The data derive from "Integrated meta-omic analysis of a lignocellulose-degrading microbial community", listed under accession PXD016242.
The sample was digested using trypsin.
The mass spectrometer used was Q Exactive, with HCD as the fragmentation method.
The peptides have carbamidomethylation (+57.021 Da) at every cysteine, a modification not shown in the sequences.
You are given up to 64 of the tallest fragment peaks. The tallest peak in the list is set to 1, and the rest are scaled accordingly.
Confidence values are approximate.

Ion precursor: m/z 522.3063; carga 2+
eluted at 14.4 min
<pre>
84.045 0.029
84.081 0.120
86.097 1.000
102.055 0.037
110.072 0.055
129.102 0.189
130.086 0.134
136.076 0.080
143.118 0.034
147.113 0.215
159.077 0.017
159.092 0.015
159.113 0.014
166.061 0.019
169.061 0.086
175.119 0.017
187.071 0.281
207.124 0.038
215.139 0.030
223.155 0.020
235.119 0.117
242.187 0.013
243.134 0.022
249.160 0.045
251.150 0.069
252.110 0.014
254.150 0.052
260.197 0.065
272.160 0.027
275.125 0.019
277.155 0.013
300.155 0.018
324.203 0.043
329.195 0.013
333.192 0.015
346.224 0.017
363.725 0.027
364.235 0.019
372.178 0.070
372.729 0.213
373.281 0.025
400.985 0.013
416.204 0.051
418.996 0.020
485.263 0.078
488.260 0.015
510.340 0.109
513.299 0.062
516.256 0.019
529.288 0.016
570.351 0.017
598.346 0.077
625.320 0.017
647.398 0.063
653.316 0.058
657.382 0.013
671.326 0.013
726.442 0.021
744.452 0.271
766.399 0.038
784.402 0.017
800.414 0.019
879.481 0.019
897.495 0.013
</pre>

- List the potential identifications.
  #1 EGIPHHLLK, 0.99

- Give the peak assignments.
  147.113 -> y_1+; 260.197 -> y_2+; 373.281 -> y_3+; 510.340 -> y_4+; 647.398 -> y_5+; 324.203 -> y_5++; 744.452 -> y_6+; 372.729 -> y_6++; 187.071 -> b_2+; 300.155 -> b_3+; 671.326 -> b_6+; 897.495 -> b_8+; 129.102 -> y_1-H2O+; 130.086 -> y_1-NH3+; 242.187 -> y_2-H2O+; 169.061 -> b_2-H2O+; 516.256 -> b_5-H2O+; 653.316 -> b_6-H2O+; 766.399 -> b_7-H2O+; 879.481 -> b_8-H2O+; 102.055 -> a_1+; 159.077 -> a_2+; 272.160 -> a_3+; 513.299 -> precursor-H2O++; 207.124 -> int PH-CO; 223.155 -> int HL-CO; 235.119 -> int PH; 251.150 -> int HL; 275.125 -> int HH; 364.235 -> int HLL; 372.178 -> int PHH; 485.263 -> int IPHH; 598.346 -> int PHHLL; 84.045 -> immonium E-H2O; 84.081 -> immonium K-NH3; 86.097 -> immonium L/I; 110.072 -> immonium H

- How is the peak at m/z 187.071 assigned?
  Assignment for m/z 187.071: b_2+, i.e. the first 2 residues (EG), charge 1+.

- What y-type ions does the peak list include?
  y1, y2, y3, y4, y5 and y6.

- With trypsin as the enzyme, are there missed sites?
  None.